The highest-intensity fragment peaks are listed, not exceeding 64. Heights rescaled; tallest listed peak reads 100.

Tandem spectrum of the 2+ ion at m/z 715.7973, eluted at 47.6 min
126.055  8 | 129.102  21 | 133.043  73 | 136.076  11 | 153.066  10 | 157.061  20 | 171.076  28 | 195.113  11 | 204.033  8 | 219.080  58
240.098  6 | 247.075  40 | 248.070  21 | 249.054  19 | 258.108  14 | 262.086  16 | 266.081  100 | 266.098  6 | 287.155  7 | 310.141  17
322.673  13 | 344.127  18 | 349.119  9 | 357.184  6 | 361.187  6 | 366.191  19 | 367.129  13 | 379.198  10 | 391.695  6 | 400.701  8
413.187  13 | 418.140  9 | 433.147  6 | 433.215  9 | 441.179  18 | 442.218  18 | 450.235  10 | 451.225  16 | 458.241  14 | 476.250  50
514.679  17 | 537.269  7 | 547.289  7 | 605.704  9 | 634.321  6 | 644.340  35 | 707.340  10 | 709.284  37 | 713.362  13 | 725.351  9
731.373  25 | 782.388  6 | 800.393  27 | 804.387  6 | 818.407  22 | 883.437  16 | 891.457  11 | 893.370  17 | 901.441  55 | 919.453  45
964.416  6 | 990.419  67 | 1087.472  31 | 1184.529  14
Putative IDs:
#1 DMPPPPSPASSTC[Carbamidomethyl]S (99%)
PTMs: carbamidomethylation on C13 | Formula: C58H91N15O23S2 | Precursor mass error: -3.7 ppm | Intensity explained: 48% | Cleavages seen: 7 of 13 | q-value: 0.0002 | Precursor neutral mass: 1429.580 Da | Order not fixed by the main ion series: D1-M2, P6-S7, P8-S11, C13-S14
Fragment assignments: 133.043 is imm. C(cam) | 219.080 is a2 | 247.075 is b2 | 248.070 is y2-H2O | 266.081 is y2 | 344.127 is b3 | 349.119 is y3-H2O | 367.129 is y3 | 379.198 is int. PPPS | 413.187 is a4 | 441.179 is b4 | 450.235 is int. PPSPA | 476.250 is int. PPPPS | 537.269 is int. PPSPAS | 547.289 is int. PPPSPA | 709.284 is y7 | 893.370 is y9 | 990.419 is y10 | 1087.472 is y11 | 1184.529 is y12

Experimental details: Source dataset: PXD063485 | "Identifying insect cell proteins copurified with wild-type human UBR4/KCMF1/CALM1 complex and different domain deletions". Source organism: Trichoplusia ni. Experimental condition: strain: High Five cells; material: purified recombinant human UBR4/KCMF1/CALM1 complex with copurified insect proteins; extract: HisTrap affinity and size-exclusion purification. Protein cleavage by Asp-N. The instrument in this experiment was Orbitrap Exploris 480; ions were fragmented by HCD.